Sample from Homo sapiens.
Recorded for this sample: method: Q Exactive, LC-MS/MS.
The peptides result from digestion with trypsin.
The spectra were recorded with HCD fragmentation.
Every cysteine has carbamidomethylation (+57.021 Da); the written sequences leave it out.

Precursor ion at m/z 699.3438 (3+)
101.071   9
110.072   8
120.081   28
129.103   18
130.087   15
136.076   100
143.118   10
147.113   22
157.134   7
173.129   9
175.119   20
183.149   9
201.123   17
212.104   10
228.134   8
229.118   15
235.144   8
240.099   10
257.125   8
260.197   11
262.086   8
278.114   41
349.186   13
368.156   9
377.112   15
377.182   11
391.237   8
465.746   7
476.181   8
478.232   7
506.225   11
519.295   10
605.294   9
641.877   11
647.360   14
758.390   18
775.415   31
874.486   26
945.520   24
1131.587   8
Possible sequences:
- GGYVEVVNM[+15.9949]DAAVQQQMLK (confident, 99%)
Formula: C89H146N24O30S2
Theoretical neutral mass: 2095.0078 Da
Protein match: Alanine aminotransferase 1 (GPT, P24298)
Location: 324-342
Taxon: Homo sapiens
Ions assigned:
m/z 136.076: immonium Y
m/z 278.114: b3
m/z 775.415: y6
m/z 874.486: y7
m/z 945.520: y8
m/z 147.113: y1
m/z 129.103: y1-H2O
m/z 758.390: y6-NH3
m/z 201.123: VE-CO internal
m/z 377.112: NM[+15.9949]D internal
m/z 229.118: VE internal
m/z 130.087: y1-NH3
m/z 647.360: y5
m/z 349.186: a4
m/z 260.197: y2
m/z 377.182: b4
m/z 506.225: b5
m/z 519.295: y4
m/z 101.071: immonium Q
m/z 605.294: b6
m/z 257.125: QQ internal
m/z 391.237: y3
m/z 262.086: NM[+15.9949] internal
m/z 1131.587: y10
m/z 228.134: VQ internal
m/z 476.181: VNM[+15.9949]D internal
m/z 478.232: a5